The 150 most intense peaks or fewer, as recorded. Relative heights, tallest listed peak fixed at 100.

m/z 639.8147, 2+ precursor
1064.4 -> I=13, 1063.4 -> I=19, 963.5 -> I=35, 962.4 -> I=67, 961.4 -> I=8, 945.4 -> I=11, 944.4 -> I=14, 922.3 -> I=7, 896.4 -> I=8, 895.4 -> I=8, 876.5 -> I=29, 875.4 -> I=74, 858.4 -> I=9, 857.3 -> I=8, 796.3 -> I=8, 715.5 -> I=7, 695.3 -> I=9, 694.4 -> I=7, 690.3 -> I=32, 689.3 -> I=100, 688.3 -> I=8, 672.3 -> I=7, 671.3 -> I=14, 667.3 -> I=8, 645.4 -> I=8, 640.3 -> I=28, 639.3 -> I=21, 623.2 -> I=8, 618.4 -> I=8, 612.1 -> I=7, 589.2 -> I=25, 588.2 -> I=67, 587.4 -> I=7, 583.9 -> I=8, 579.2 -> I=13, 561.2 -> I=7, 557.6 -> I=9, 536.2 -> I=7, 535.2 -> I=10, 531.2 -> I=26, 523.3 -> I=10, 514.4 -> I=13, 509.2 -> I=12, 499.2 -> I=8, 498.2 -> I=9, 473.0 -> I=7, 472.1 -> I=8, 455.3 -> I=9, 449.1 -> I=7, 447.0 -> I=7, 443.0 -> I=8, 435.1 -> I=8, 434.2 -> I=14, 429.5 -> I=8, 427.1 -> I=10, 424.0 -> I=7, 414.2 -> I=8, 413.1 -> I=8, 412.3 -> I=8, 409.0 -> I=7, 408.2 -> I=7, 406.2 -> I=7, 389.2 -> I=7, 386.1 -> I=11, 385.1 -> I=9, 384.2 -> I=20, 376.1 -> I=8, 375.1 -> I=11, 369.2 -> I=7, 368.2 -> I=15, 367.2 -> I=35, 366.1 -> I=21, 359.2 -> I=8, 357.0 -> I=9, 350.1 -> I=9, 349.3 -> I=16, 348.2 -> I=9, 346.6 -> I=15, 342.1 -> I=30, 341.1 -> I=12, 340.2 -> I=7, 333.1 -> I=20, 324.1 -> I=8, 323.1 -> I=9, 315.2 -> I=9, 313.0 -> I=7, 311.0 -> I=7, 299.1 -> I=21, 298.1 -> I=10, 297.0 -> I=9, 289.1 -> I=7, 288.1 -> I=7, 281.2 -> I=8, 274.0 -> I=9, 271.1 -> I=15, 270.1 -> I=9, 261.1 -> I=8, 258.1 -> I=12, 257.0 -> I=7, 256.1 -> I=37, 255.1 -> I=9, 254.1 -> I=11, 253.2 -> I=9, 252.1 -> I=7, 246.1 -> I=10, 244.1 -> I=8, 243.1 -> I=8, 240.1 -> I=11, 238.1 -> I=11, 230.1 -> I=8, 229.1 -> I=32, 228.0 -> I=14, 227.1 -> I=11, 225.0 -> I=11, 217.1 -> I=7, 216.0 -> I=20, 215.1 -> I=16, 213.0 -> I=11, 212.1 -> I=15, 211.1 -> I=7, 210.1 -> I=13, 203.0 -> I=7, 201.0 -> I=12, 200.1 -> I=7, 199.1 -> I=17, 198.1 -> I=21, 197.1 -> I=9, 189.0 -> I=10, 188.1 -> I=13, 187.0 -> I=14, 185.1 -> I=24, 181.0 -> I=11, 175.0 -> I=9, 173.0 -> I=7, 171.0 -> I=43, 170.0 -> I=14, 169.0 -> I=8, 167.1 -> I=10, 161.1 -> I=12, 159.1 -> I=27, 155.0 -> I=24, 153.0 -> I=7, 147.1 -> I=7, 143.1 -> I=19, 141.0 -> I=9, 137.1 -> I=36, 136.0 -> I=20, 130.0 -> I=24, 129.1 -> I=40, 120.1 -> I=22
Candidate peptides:
#1 AGSTSWTGFQTK[+8.0142], probability 99%
Modifications: a heavy SILAC label on K12; Chemical formula: C50[13C]6H83N13[15N]2O19; Theoretical neutral mass: 1277.6132 Da; Matched intensity: 39%; Bonds covered: 10 of 11; Protein match: RNA-binding protein 28 (RBM28, Q9NW13); Position in protein: 642-653; Protein's organism: Homo sapiens; Measured neutral mass: 1277.615 Da
Assigned peaks:
120.1: immonium F
129.1: b2
137.1: y1-H2O
155.0: y1
159.1: immonium W
198.1: b3-H2O
216.0: b3
238.1: y2-H2O
256.1: y2
289.1: a4
299.1: b4-H2O
366.1: y3-H2O
384.2: y3
386.1: b5-H2O
531.2: y4
588.2: y5
589.2: y5 isotope
671.3: y6-H2O
689.3: y6
690.3: y6 isotope
858.4: y7-NH3
875.4: y7
876.5: y7 isotope
895.4: b9
944.4: y8-H2O
962.4: y8
963.5: y8 isotope
1063.4: y9
1064.4: y9 isotope

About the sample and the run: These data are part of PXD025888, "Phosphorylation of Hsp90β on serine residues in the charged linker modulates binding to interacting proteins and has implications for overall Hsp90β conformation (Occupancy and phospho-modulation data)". Sample source (organism): Homo sapiens. Recorded on Orbitrap Fusion. Expect fragment mass errors of up to 0.5 m/z.